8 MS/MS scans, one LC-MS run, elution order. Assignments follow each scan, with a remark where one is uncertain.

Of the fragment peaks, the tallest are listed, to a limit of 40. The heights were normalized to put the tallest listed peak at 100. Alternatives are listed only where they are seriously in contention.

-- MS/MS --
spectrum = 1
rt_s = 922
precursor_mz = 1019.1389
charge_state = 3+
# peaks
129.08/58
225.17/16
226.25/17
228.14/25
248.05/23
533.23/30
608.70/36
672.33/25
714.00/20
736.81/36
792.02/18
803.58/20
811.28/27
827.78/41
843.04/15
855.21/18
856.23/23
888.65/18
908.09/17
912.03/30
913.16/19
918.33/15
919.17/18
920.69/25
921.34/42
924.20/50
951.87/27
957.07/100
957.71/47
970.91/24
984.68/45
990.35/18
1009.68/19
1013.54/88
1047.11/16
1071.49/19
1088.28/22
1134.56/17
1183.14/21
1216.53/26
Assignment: ADVKEEDEGDNHEDEKPQASALDATLTK
Match confidence: very likely
Precursor mass error: +1.5 ppm | Explained intensity: 46% | Precursor neutral mass: 3054.395 Da
Annotated peaks: y26(3+) 957.07, y1-18 129.08, y25(3+) 924.20, y18(2+) 984.68, b16(2+) 921.34, y14(2+) 736.81, b16-18(2+) 912.03, y5 533.23, b6 672.33, y2 248.05, b10 1088.28, y20(3+) 714.00, b22(3+) 803.58, y10 990.35, y9 or y17-17(2+) 919.17

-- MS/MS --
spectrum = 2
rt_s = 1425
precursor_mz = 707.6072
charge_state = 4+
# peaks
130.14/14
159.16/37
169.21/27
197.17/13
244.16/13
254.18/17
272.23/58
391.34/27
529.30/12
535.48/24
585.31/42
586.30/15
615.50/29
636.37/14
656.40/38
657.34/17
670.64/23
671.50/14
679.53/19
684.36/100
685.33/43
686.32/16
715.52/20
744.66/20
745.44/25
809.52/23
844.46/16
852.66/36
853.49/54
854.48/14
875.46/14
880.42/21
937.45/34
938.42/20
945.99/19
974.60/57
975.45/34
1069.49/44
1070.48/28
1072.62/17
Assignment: TRVPMVPVGWSEMQC[Carbamidomethyl]PQTTIKEPR
Match confidence: near certain
Precursor mass error: +0.6 ppm | Explained intensity: 72% | Precursor neutral mass: 2826.400 Da
Annotated peaks: b6 684.36, y2 272.23, y16(2+) 974.60, y9 1069.49, b6 13C 685.33, b5 585.31, imm(W) 159.16, y14(2+) or b22(3+) 852.66, b9 937.45, y10(2+) 615.50, y9 13C 1070.48, b7(2+) 391.34, y9(2+) 535.48, b12(2+) 670.64, y13(2+) 809.52, b8 880.42, y12(2+) 744.66, y18(3+) 715.52, b9 13C 938.42, y11(2+) 679.53, y15(2+) 945.99, y18(2+) 1072.62, y2-18 254.18, y7 844.46, b5 13C 586.30, y4 529.30

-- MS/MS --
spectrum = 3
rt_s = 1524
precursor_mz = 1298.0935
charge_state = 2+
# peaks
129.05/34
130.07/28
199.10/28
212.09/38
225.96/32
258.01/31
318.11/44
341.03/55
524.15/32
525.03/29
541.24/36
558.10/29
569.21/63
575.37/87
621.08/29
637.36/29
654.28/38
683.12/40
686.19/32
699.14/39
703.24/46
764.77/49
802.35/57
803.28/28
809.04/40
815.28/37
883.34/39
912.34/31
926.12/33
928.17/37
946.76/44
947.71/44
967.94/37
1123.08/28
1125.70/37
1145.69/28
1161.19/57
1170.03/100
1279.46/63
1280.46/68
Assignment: WAPNENNMVIM[Oxidation]PGYC[Carbamidomethyl]VQGTVGNK
Match confidence: toss-up
Other contenders: WAPNENNM[Oxidation]VIMPGYC[Carbamidomethyl]VQGTVGNK (long shot)
Precursor neutral mass: 2594.172 Da
Annotated peaks, assuming the first: y6 575.37, y12 1279.46, y8 802.35, y7 703.24, y3 318.11, y10 1125.70, y1-18 129.05, b2 258.01, y6-17 558.10, y8 13C 803.28

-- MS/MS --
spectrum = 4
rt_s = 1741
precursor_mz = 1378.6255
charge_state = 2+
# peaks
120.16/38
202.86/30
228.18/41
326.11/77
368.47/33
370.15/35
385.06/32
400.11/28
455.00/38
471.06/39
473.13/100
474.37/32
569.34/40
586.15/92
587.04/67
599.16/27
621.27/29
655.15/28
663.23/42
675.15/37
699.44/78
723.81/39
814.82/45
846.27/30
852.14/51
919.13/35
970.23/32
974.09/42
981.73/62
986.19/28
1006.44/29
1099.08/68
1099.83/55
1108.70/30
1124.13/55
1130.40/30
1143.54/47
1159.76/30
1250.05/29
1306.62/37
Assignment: TSHFLLFSNLEDGGDGAGADREDVYA
Match confidence: toss-up
Precursor neutral mass: 2755.236 Da
Annotated peaks: b4 473.13, b5 586.15, b6 699.44, b3 326.11, b10-17 1143.54, imm(F) 120.16, b7 846.27

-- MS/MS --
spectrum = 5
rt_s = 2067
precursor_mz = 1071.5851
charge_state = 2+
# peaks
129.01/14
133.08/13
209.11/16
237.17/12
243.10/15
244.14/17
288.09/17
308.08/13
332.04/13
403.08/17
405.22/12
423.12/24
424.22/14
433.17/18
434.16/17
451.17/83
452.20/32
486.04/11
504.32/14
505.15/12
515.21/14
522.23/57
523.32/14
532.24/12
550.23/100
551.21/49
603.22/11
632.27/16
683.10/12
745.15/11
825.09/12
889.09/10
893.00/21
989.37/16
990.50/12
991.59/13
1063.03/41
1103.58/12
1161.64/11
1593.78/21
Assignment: ELAHVPFVFIGTVESIANAK
Match confidence: very likely
Precursor mass error: +1.7 ppm | Explained intensity: 56% | Precursor neutral mass: 2141.156 Da
Annotated peaks: b5 550.23, b4 451.17, a5 522.23, b5 13C 551.21, b4 13C 452.20, a4 423.12, b4-18 433.17, y4 403.08, y10 989.37, b2 243.10, y1-18 129.01, y3 332.04, y10 13C 990.50, b5-18 532.24, y6 603.22

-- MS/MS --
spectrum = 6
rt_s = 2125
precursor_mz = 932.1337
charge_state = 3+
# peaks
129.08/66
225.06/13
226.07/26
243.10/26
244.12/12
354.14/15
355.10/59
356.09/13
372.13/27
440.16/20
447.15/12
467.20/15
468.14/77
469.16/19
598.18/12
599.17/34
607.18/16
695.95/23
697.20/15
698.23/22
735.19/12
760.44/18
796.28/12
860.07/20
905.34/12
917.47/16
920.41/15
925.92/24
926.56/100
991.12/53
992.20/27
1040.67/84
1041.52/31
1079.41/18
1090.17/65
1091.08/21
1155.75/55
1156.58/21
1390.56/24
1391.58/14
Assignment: QNELMVVFDSLKPTLSSGIQC[Carbamidomethyl]WNK
Match confidence: near certain
Precursor mass error: -1.3 ppm | Explained intensity: 75% | Precursor neutral mass: 2793.379 Da
Annotated peaks: y18(2+) 1040.67, b4-17 468.14, y1-18 129.08, y19(2+) 1090.17, b3-17 355.10, y20(2+) 1155.75, y17(2+) 991.12, b5-17 599.17, b3 372.13, b2-17 226.07, b2 or y2-18 243.10, y12 1390.56, y12(2+) 695.95, b6-17 698.23, y15(2+) 860.07, b4-17 13C 469.16, y9 1079.41, y4 607.18, y16(2+) 917.47, b3-18 354.14, b4-18 467.20, b6-18 697.20, y12 13C 1391.58, b2-18 225.06, b3-17 13C 356.09, y5 735.19, b7-18 796.28, b5-18 598.18, y3 447.15, y7 905.34

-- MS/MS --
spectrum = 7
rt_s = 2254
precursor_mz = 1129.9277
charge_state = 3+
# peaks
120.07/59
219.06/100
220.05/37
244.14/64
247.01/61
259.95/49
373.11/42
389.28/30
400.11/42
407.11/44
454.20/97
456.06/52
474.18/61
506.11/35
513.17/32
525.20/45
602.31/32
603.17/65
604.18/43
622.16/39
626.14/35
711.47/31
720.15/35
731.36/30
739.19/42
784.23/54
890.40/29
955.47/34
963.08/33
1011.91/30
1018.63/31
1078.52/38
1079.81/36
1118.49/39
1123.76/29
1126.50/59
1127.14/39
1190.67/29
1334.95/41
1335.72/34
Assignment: FVSGDLTPSSQILLIFDSHAQLYAMQAPLPK
Match confidence: very likely
Precursor mass error: +0.8 ppm | Explained intensity: 43% | Precursor neutral mass: 3386.761 Da
Annotated peaks: a2 219.06, y4 454.20, y2 244.14, b2 247.01, imm(F) 120.07, y7 784.23, y5 525.20, b4-18 373.11, y24(2+) 1334.95, y19(2+) 1078.52, b7 720.15, b5 506.11, y9 1018.63, precursor-18(3+) 1123.76, y24(3+) 890.40

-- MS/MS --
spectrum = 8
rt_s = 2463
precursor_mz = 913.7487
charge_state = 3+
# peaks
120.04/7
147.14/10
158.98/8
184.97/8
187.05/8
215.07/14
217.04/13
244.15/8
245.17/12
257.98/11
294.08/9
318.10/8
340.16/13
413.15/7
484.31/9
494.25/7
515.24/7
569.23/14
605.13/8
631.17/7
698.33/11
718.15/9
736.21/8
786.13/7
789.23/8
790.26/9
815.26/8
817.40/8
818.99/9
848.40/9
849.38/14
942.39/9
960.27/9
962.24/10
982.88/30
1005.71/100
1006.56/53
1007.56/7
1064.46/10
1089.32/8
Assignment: MLGSFAELLMQANDEEDFEGFAFK
Match confidence: very likely
Precursor mass error: -0.0 ppm | Explained intensity: 28% | Precursor neutral mass: 2738.224 Da
Annotated peaks: y5 569.23, b8 849.38, a2 217.04, b2 245.17, y6 698.33, b9 962.24, y1 147.14, b7-18 718.15, y8 960.27, y2 294.08, y8-18 942.39, y9 1089.32, b7 736.21, imm(F) 120.04, y4-18 494.25

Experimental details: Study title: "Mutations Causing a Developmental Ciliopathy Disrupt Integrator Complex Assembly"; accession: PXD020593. Organisms in this study: Drosophila melanogaster and Homo sapiens. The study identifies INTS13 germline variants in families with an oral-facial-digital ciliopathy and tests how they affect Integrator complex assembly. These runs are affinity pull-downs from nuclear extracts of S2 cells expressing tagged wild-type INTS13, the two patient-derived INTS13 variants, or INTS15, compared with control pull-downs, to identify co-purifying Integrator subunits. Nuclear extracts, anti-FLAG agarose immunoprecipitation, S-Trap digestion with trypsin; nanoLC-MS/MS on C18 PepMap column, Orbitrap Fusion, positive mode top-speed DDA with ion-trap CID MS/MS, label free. Proteins were cut into peptides with trypsin. The mass spectrometer used for acquisition was Orbitrap Fusion. Fragment m/z values are accurate only to about 0.5.